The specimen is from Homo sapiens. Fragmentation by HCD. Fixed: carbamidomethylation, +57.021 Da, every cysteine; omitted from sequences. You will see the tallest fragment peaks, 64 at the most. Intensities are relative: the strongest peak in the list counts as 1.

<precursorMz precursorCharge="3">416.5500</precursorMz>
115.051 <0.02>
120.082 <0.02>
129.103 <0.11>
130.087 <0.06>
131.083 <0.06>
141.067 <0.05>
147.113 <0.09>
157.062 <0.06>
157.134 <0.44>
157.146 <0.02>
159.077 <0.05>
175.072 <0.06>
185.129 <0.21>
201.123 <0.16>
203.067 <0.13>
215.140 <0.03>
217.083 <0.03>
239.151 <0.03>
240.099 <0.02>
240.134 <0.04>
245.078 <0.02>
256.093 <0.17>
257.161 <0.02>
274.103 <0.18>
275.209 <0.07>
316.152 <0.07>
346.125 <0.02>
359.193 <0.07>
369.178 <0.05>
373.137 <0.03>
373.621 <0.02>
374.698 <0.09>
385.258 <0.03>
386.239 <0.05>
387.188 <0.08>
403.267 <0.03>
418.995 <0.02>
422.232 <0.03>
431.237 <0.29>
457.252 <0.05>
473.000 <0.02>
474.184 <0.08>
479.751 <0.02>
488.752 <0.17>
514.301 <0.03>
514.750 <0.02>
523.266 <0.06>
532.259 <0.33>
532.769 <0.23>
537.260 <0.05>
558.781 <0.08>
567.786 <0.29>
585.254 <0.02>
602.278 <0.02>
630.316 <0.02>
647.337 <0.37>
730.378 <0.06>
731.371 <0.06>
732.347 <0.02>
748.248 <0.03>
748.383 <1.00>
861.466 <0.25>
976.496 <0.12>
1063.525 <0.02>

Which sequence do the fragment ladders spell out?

With a charge of 3+, the precursor at m/z 416.5500 amounts to 1246.628 Da as a neutral molecule.

y series | from C-terminus | start H2O + H+ (19.018):
y1 147.113: +128.095 = K
y2 275.209: +128.096 = K
y3 403.267: +128.058 = Q
y5 647.337: +244.070 = possibly D + E, or M(+15.99) + P (order not shown)
y6 748.383: +101.046 = T
y7 861.466: +113.083 = L/I
y8 976.496: +115.030 = D
y9 1063.525: +87.029 = S
How far from the last y ion to MH+? 184.11 = possibly A + L/I (order not shown)

The b ions, taken from the N-terminus, build up from a proton (1.007):
b2 185.129: +184.122 = possibly A + L/I (order not shown)
b4 387.188: +202.059 = possibly A + M, or D + S (order not shown)

That gives [184.122 Da]SDLT[244.070 Da]QKK; these steps do not settle the rest. I and L are not distinguished.

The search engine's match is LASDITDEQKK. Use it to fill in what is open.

LA accounts for the 184.122 gap (calc. 184.121).
DE accounts for the 244.070 gap (calc. 244.070).
Calculated mass 1246.640 Da; observed 1246.628 Da.

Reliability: probable
Annotated peaks: 147.113 (y1); 275.209 (y2); 403.267 (y3); 647.337 (y5); 748.383 (y6); 374.698 (y6++); 861.466 (y7); 431.237 (y7++); 976.496 (y8); 488.752 (y8++); 1063.525 (y9); 567.786 (y10++); 185.129 (b2); 387.188 (b4); 129.103 (y1-H2O); 130.087 (y1-NH3); 385.258 (y3-H2O); 386.239 (y3-NH3); 514.301 (y4-H2O); 730.378 (y6-H2O); 422.232 (y7-H2O++); 479.751 (y8-H2O++); 523.266 (y9-H2O++); 558.781 (y10-H2O++); 369.178 (b4-H2O); 157.134 (a2); 359.193 (a4); 131.083 (AS-CO internal); 141.067 (AS-H2O internal); 159.077 (AS internal); 175.072 (SD-CO internal); 203.067 (SD internal); 215.140 (IT internal); 217.083 (TD internal); 245.078 (DE internal); 256.093 (ASD-H2O internal); 257.161 (QK internal); 274.103 (ASD internal); 316.152 (SDI internal); 346.125 (TDE internal); 373.137 (DEQ internal); 474.184 (TDEQ internal)